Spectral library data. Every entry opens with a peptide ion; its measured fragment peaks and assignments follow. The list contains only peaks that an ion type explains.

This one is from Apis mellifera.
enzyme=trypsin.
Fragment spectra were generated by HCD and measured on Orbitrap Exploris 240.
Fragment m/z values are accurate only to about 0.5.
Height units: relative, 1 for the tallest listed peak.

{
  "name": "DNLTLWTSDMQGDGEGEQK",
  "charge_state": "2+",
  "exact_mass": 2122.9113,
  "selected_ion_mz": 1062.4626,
  "msms": [[159.10, 0.20, "immonium W"], [202.09, 0.05, "a2"], [212.15, 0.09, "b2-H2O"], [213.21, 0.09, "b2-NH3"], [230.16, 1.00, "b2"], [257.20, 0.09, "y2-H2O"], [258.20, 0.20, "y2-NH3"], [275.25, 0.13, "y2"], [315.30, 0.12, "a3"], [343.20, 0.42, "b3"], [386.24, 0.06, "y3-H2O"], [426.28, 0.98, "b4-H2O"], [444.25, 0.33, "b4"], [461.24, 0.39, "y4"], [539.36, 0.25, "b5-H2O"], [557.27, 0.10, "b5"], [590.25, 0.10, "y5"], [647.33, 0.44, "y6"], [648.40, 0.11, "y6 isotope"], [743.37, 0.10, "b6"], [762.38, 0.09, "y7"], [763.33, 0.06, "y7 isotope"], [801.34, 0.10, "y8-H2O"], [802.26, 0.06, "y8-H2O isotope"], [819.43, 0.44, "y8"], [820.39, 0.13, "y8 isotope"], [930.43, 0.11, "y9-NH3"], [947.59, 0.08, "y9"], [1078.55, 0.19, "y10"], [1079.43, 0.06, "y10 isotope"], [1193.59, 0.11, "y11"], [1280.64, 0.25, "y12"], [1281.66, 0.10, "y12 isotope"], [1363.76, 0.06, "y13-H2O"], [1381.66, 0.32, "y13"], [1382.71, 0.15, "y13 isotope"], [1567.81, 0.27, "y14"], [1568.71, 0.15, "y14 isotope"], [1680.87, 0.06, "y15"]]
}
Probability correct: 99%

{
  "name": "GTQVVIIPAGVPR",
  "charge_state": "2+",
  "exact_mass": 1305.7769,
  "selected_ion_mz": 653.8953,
  "msms": [[141.17, 0.32, "b2-H2O"], [157.21, 0.07, "y1-H2O"], [158.14, 0.08, "y1-NH3"], [159.17, 0.09, "b2"], [175.22, 0.06, "y1"], [255.17, 0.24, "y2-NH3"], [269.19, 0.53, "b3-H2O"], [272.27, 0.17, "y2"], [287.24, 0.45, "b3"], [368.22, 0.12, "b4-H2O"], [386.27, 0.42, "b4"], [387.28, 0.05, "b4 isotope"], [428.24, 0.06, "y4"], [457.35, 0.06, "a5"], [467.35, 0.06, "b5-H2O"], [468.29, 0.06, "b5-NH3"], [485.28, 0.15, "b5"], [499.27, 0.08, "y5"], [579.39, 0.09, "y6-NH3"], [596.41, 0.94, "y6"], [597.37, 0.29, "y6 isotope"], [598.42, 0.06, "b6"], [709.51, 0.50, "y7"], [710.45, 0.20, "y7 isotope"], [822.63, 1.00, "y8"], [823.58, 0.44, "y8 isotope"], [879.54, 0.06, "b9"], [921.70, 0.81, "y9"], [922.69, 0.42, "y9 isotope"], [1020.78, 0.26, "y10"], [1021.75, 0.15, "y10 isotope"]]
}
Probability correct: 99%

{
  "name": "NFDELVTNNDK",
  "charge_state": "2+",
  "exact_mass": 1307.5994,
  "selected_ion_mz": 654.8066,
  "msms": [[120.14, 0.51, "immonium F"], [129.22, 0.06, "y1-H2O"], [130.20, 0.16, "y1-NH3"], [147.21, 0.06, "y1"], [234.22, 1.00, "a2"], [245.19, 0.34, "b2-NH3"], [262.15, 0.40, "y2 or b2"], [358.22, 0.19, "y3-H2O"], [376.28, 0.19, "y3"], [377.22, 0.17, "b3"], [472.29, 0.05, "y4-H2O"], [473.23, 0.11, "y4-NH3"], [489.23, 0.05, "b4-NH3"], [490.31, 0.24, "y4"], [491.30, 0.05, "y4 isotope"], [506.27, 0.08, "b4"], [573.32, 0.05, "y5-H2O"], [574.31, 0.15, "y5-NH3"], [575.31, 0.04, "y5-NH3 isotope"], [591.34, 0.53, "y5"], [592.28, 0.15, "y5 isotope"], [672.42, 0.04, "y6-H2O"], [673.42, 0.06, "y6-NH3"], [690.44, 0.36, "y6"], [691.40, 0.11, "y6 isotope"], [803.53, 0.16, "y7"], [804.53, 0.06, "y7 isotope"], [914.53, 0.05, "y8-H2O"], [932.64, 0.10, "y8"], [933.54, 0.04, "b8"], [1047.64, 0.20, "y9 or b9"]]
}
Probability correct: 99%